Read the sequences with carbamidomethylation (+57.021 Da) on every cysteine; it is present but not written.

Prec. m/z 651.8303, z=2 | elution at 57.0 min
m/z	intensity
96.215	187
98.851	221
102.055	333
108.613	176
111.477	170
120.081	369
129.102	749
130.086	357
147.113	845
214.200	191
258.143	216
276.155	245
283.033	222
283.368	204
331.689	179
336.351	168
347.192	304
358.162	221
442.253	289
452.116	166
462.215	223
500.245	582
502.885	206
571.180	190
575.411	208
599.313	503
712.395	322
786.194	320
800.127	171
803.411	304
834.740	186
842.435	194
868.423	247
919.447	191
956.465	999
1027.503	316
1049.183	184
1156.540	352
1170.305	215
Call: RLDDVLEDAEK - almost certain, 99%
PTMs: none; Elemental formula: C54H91N15O22; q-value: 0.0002; Neutral mass: 1301.646 Da; Order not fixed by the main ion series: R1-D4
What each peak is: 956.465 is b(8)+ | 147.113 is y(1)+ | 129.102 is y(1)-H2O+ | 500.245 is b(4)+ | 599.313 is b(5)+ | 130.086 is y(1)-NH3+ | 1156.540 is b(10)+ | 102.055 is immonium E | 712.395 is b(6)+ | 1027.503 is b(9)+ | 347.192 is y(3)+ | 803.411 is y(7)+ | 276.155 is y(2)+ | 462.215 is y(4)+ | 358.162 is internal LED | 258.143 is y(2)-H2O+

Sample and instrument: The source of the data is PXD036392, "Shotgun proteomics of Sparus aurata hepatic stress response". Sample from Sparus aurata. Proteins were subjected to digestion with trypsin. The measurements were made on Q Exactive.